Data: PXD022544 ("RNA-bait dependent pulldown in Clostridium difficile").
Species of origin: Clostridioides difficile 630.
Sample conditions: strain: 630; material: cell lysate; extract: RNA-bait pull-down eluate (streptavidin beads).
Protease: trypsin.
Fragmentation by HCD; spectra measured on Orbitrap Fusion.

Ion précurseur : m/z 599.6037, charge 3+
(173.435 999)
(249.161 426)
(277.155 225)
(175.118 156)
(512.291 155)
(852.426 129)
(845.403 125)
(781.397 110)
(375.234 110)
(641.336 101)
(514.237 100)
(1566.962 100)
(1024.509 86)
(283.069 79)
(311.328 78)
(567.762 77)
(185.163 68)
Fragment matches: y1 +R 175.12, y3 +LS 375.23, y4 +H 512.29, y5 +E 641.34, b2 +YL 277.16, y7-CH4SO 781.40, y8-CH4SO 852.43, y9-H2O++ 514.24, a2 249.16
Potential peptides:
#1 YLVM[+15.9949]DNEAGM[+15.9949]EHLSR (90%)
Formula: C74H117N21O27S2; Mass error: +1.3 ppm; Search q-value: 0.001; From protein: Bifunctional carbon monoxide dehydrogenase/acetyl-CoA synthase,nickel-inserting subunit (CD630_07240, Q189S2); Organism: Clostridioides difficile; Measured neutral mass: 1795.789 Da; Order not shown by the fragments: Y1-L2, V3-M10, L13-S14